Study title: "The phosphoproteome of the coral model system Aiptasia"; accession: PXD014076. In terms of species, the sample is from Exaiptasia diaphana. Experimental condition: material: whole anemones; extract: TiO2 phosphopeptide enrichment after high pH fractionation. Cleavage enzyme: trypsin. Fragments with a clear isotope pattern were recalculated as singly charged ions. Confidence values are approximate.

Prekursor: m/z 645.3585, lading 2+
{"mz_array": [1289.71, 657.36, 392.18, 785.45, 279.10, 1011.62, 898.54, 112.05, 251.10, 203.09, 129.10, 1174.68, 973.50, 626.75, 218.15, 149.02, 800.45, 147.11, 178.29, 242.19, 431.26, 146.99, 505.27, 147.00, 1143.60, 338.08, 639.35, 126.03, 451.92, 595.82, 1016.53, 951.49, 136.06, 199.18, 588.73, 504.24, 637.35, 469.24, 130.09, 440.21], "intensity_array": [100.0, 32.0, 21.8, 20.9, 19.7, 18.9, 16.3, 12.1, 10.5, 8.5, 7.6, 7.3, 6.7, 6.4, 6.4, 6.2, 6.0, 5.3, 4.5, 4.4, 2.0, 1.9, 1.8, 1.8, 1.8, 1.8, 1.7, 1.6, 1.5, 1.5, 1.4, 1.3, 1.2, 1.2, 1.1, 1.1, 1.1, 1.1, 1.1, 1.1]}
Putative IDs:
1) YDILLSLPNNK 90%
Formula: C59H96N14O18; Calculated mass: 1288.7027 Da; Explained intensity: 66%; Cleavages seen: 4 of 10; Precursor neutral mass: 1288.702 Da; Residues the ladder does not order: Y1-D2, L5-N10
Annotation: [(1289.71, "precursor"), (392.18, "b3"), (785.45, "y7"), (279.10, "b2"), (1011.62, "y9"), (898.54, "y8"), (251.10, "a2"), (129.10, "y1-H2O"), (800.45, "b7-H2O"), (147.11, "y1"), (505.27, "b4"), (1143.60, "b10"), (130.09, "y1-NH3")]